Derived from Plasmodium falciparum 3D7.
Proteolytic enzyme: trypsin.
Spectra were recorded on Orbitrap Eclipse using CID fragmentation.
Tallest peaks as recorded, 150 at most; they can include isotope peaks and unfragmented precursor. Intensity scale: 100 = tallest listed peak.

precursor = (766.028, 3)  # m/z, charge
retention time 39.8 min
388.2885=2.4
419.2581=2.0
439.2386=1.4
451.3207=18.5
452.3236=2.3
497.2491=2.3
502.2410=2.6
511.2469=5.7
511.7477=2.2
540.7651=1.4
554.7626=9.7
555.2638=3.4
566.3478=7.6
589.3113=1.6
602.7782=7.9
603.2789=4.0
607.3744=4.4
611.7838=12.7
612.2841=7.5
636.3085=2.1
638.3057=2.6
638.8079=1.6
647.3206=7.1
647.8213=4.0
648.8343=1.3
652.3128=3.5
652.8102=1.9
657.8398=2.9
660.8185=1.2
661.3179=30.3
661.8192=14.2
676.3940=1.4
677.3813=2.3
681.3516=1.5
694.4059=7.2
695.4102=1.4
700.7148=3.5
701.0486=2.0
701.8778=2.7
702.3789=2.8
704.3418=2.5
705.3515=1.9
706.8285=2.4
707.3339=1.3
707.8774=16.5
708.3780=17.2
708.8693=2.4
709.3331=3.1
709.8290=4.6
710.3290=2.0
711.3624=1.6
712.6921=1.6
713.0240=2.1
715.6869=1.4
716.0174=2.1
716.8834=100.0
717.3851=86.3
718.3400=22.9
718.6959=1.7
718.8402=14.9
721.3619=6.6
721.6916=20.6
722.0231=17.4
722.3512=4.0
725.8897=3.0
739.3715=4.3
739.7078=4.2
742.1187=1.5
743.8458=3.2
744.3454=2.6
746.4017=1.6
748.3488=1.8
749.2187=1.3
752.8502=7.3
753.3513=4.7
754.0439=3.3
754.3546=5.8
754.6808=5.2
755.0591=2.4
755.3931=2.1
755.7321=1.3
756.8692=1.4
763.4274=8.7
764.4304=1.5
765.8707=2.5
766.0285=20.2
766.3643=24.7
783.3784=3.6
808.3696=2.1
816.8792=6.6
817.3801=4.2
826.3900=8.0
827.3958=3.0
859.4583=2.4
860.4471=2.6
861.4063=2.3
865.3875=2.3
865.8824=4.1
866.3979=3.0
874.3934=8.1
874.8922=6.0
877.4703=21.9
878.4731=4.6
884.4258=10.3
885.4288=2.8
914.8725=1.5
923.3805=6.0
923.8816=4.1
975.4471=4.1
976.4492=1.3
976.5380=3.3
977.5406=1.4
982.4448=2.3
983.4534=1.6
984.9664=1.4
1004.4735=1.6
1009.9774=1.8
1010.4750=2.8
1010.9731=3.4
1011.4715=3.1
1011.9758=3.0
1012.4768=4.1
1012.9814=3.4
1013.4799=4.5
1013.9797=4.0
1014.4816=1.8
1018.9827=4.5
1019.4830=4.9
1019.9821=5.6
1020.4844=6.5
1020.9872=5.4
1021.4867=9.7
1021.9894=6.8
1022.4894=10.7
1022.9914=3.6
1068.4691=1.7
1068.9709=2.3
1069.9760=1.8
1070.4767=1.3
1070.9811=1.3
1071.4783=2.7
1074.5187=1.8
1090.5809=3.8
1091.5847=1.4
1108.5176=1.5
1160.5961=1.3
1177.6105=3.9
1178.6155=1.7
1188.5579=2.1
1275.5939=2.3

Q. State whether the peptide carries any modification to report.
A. Yes, it carries a TMTpro tag on the N-terminus, carbamidomethylation on C3, phosphorylation on S11 and a TMTpro tag on K14.

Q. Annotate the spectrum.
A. [(451.3207, "y1 +K[+304.2071]"), (566.3478, "y2 +D"), (694.4059, "y3 +Q"), (861.4063, "y4 +S[+79.9663]"), (975.4471, "y5 +N"), (1074.5187, "y6 +V"), (1188.5579, "y7 +N"), (1275.5939, "y8 +S"), (638.3057, "y8^2"), (706.8285, "y9^2 +H"), (419.2581, "b1 +[+304.2071]-N"), (636.3085, "b3 +GC[+57.0215]"), (783.3784, "b4 +F"), (884.4258, "b5 +T"), (1021.4867, "b6 +H"), (511.2469, "b6^2"), (1108.5176, "b7 +S"), (554.7626, "b7^2"), (611.7838, "b8^2 +N"), (661.3179, "b9^2 +V"), (718.3400, "b10^2 +N"), (923.3805, "b13^2 +S[+79.9663]QD"), (676.3940, "y3-H2O"), (677.3813, "y3-NH3"), (763.4274, "y4-H3PO4"), (877.4703, "y5-H3PO4"), (439.2386, "y5-H3PO4^2"), (976.5380, "y6-H3PO4"), (1090.5809, "y7-H3PO4"), (1177.6105, "y8-H3PO4"), (589.3113, "y8-H3PO4^2"), (657.8398, "y9-H3PO4^2"), (748.3488, "y10-H2O^2"), (502.2410, "b6-H2O^2"), (602.7782, "b8-H2O^2"), (652.3128, "b9-H2O^2"), (709.3331, "b10-H2O^2"), (709.8290, "b10-NH3^2"), (752.8502, "b11-H3PO4^2"), (816.8792, "b12-H3PO4^2"), (874.3934, "b13-H3PO4^2"), (914.8725, "b13-NH3^2"), (766.0285, "precursor^3"), (452.3236, "y1+i"), (511.7477, "b6^2+i"), (555.2638, "b7^2+i"), (603.2789, "b8-H2O^2+i"), (612.2841, "b8^2+i"), (638.8079, "y8^2+i"), (652.8102, "b9-H2O^2+i"), (661.8192, "b9^2+i"), (695.4102, "y3+i"), (707.3339, "y9^2+i"), (710.3290, "b10-NH3^2+i"), (718.8402, "b10^2+i"), (753.3513, "b11-H3PO4^2+i"), (764.4304, "y4-H3PO4+i"), (766.3643, "precursor^3+i"), (817.3801, "b12-H3PO4^2+i"), (874.8922, "b13-H3PO4^2+i"), (878.4731, "y5-H3PO4+i"), (885.4288, "b5+i"), (923.8816, "b13^2+i"), (976.4492, "y5+i"), (977.5406, "y6-H3PO4+i"), (1022.4894, "b6+i"), (1091.5847, "y7-H3PO4+i"), (1178.6155, "y8-H3PO4+i")]

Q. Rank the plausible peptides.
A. [+304.2071]-NGC[+57.0215]FTHSNVNS[+79.9663]QDK[+304.2071]
Confidence in the match: 99%

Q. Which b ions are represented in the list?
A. b1, b3, b4, b5, b6, b7, b8, b9, b10 and b13.

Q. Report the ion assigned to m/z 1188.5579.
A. The signal at m/z 1188.5579 is annotated y7: the last 7 residues (NVNSQDK), charge 1+.

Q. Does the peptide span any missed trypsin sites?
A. No.